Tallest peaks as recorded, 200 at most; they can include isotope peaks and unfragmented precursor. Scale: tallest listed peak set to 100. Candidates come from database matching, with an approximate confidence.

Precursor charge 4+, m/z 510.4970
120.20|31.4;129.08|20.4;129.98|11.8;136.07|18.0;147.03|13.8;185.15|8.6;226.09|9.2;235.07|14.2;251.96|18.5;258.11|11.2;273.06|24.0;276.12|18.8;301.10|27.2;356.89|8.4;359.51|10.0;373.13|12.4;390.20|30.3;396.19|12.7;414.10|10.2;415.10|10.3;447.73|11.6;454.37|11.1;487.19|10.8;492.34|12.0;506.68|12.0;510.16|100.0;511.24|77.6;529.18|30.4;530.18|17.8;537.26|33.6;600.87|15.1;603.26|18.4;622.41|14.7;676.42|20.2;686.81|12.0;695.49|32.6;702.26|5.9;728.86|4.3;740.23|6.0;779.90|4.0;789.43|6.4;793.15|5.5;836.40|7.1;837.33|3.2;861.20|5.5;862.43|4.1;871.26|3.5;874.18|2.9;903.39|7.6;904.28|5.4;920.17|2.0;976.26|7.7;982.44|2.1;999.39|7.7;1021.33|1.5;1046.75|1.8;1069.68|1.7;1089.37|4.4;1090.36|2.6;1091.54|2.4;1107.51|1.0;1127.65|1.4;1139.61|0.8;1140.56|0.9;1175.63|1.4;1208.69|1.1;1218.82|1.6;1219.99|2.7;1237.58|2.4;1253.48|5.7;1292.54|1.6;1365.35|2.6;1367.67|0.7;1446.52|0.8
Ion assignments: [(147.03, "y1 +K"), (276.12, "y2 +E"), (390.20, "y3 +N"), (537.26, "y4 +F"), (836.40, "y7 +ADL"), (999.39, "y8 +Y"), (301.10, "b2 +HY"), (414.10, "b3 +L"), (529.18, "b4 +D"), (676.42, "b5 +F"), (789.43, "b6 +I"), (903.39, "b7 +N"), (695.49, "b11++"), (129.08, "y1-H2O"), (982.44, "y8-NH3"), (396.19, "b3-H2O"), (273.06, "a2"), (120.20, "imm(F)"), (136.07, "imm(Y)"), (837.33, "y7 13C"), (904.28, "b7 13C")]
Proposed sequence: HYLDFINHYADLFNEK
Probability: 99%
Chemical formula: C96H131N23O27
Error: +0.2 ppm
Explained intensity: 41%
Bonds covered: 13 of 15
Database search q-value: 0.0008
Measured neutral mass: 2037.959 Da

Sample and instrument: The sample analysed here came from Xenopus laevis. Sample conditions: material: egg extract; extract: biotinylated H3.3 N-terminal tail peptide pull-down, streptavidin beads. Digestion of the proteins employed trypsin. MS2 spectra: HCD, acquired on Orbitrap Fusion. Fragment tolerance: 0.5 m/z.